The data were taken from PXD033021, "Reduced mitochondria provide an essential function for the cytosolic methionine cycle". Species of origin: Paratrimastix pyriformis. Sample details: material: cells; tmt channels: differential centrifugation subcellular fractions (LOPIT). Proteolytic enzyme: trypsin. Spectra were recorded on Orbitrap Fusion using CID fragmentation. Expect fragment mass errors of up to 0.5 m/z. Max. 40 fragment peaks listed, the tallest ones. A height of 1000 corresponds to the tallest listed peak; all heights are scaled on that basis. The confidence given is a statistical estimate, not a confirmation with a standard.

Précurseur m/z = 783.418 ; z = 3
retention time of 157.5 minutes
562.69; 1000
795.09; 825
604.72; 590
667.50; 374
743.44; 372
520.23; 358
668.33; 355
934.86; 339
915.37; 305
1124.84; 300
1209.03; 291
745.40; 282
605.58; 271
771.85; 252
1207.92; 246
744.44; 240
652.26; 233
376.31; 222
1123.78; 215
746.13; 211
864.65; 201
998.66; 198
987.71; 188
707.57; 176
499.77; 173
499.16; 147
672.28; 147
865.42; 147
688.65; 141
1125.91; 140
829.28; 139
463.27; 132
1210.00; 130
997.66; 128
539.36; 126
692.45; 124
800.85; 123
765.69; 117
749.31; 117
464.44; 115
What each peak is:
376.31	y1 +K(tmt)
463.27	y2 +S
520.23	y3 +G
692.45	y5 +AT
749.31	y6 +G
672.28	b10(2+)
707.57	b11(2+) +A
800.85	b12(2+) +W
829.28	b13(2+) +G
864.65	b14(2+) +A
915.37	b15(2+) +T
Top candidate: (tmt)-AFVYGLFDAEAWGATGSK(tmt)
Estimated probability: 80%